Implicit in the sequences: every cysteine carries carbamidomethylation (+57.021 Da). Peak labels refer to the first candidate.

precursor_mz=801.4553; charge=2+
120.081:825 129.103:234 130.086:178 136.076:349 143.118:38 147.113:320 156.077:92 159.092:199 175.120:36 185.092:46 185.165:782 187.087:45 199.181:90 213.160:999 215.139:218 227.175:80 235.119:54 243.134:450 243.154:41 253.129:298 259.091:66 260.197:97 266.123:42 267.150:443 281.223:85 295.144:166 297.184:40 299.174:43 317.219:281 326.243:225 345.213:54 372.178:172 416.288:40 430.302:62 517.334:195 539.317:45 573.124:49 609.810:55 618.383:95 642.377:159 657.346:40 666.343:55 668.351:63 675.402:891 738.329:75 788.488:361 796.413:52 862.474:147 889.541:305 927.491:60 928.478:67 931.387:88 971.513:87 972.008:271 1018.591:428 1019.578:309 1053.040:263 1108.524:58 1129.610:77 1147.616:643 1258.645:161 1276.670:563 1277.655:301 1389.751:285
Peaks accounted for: 129.10 y1-H2O | 130.09 y1-NH3 | 147.11 y1 | 185.17 a2 | 199.18 internal LL-CO | 213.16 b2 | 215.14 internal TL | 227.18 internal LL | 243.13 internal LE | 259.09 internal EE | 260.20 y2 | 317.22 y3 | 326.24 b3 | 372.18 internal LEE | 430.30 y4 | 517.33 y5 | 618.38 y6 | 675.40 y7 | 788.49 y8 | 796.41 b7-H2O | 889.54 y9 | 1129.61 y11-H2O | 1147.62 y11 | 1258.65 y12-H2O | 1276.67 y12 | 1389.75 y13
Peptide matches:
1. VLLEEETLGTSLGLK	0.99
Precursor mass error: +2.3 ppm
Intensity explained: 59%
Cleavages seen: 12 of 14
Measured neutral mass: 1600.896 Da
Order not fixed by the main ion series: V1-L2

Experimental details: Taxonomy: Homo sapiens. Which fragmentation method? HCD.